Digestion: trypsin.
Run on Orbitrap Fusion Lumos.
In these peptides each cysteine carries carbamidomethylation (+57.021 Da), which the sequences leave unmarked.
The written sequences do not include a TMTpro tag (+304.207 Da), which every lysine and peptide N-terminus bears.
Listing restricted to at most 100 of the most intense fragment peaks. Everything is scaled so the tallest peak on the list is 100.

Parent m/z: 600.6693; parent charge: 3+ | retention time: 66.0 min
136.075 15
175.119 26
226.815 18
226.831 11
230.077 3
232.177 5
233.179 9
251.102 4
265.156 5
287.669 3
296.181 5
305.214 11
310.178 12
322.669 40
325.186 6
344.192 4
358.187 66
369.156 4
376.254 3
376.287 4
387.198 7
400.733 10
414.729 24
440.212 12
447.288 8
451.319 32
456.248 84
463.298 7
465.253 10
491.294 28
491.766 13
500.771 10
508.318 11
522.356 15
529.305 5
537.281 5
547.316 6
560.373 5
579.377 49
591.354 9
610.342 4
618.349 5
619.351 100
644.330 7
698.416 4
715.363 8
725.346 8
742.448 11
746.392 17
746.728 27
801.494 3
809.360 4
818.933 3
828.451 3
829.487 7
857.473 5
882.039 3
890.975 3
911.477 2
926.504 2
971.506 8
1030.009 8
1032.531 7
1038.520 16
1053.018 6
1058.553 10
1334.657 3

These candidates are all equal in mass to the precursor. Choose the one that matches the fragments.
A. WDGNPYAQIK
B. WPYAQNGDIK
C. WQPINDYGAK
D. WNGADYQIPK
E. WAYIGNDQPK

C
Looking at matched b and y ions, we get 2 for A, 2 for B, 10 for C, 2 for D and 2 for E.

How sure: 99%
Fragment assignments: y1 = 451.319; y2 = 522.356; y3 = 579.377; y4 = 742.448; y5 = 857.473; y6 = 971.506; b1 = 491.294; b2 = 619.351; b4 = 829.487; b6 = 1058.553; b5-NH3 = 926.504; a1 = 463.298; a2 = 591.354; a4 = 801.494; PIN internal = 325.186; PIND internal = 440.212; imm Y = 136.075; tag ion = 305.214